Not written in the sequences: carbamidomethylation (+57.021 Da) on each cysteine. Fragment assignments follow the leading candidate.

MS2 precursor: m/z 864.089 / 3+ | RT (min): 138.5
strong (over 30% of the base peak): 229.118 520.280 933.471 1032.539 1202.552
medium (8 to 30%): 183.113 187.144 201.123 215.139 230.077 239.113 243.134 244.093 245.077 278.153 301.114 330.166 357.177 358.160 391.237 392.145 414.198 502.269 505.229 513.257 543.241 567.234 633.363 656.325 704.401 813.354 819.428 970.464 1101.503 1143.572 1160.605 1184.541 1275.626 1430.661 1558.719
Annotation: IT-CO internal 187.144, a2 201.123, IT internal 215.139, b2 229.118, ND internal 230.077, TH internal 239.113, IE internal 243.134, DQ internal 244.093, DE internal 245.077, y2 278.153, NDA internal 301.114, a3 330.166, LDQ internal 357.177, b3 358.160, y3 391.237, DEF internal 392.145, NDAI internal 414.198, y4-H2O 502.269, b4 505.229, y4 520.280, y5 633.363, y6 704.401, y7 819.428, y8 933.471, b8 970.464, y9 1032.539, b9 1101.503, y10-NH3 1143.572, y10 1160.605, b10-H2O 1184.541, b10 1202.552, y11 1275.626, b12 1430.661, b13 1558.719
First choice: LDEFITHNMTLDQVNDAIELMK [firm]
PTMs: none
Molecular formula: C112H180N28O38S2
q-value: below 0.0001
Measured neutral mass: 2589.245 Da
Order not shown by the fragments: L1-D2, I5-N8, M21-K22

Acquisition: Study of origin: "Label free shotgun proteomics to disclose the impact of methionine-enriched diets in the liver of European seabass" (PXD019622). Species: Dicentrarchus labrax. Recorded for this sample: material: liver; time: 85 days of feeding. Protease used: trypsin. MS/MS acquired on Q Exactive.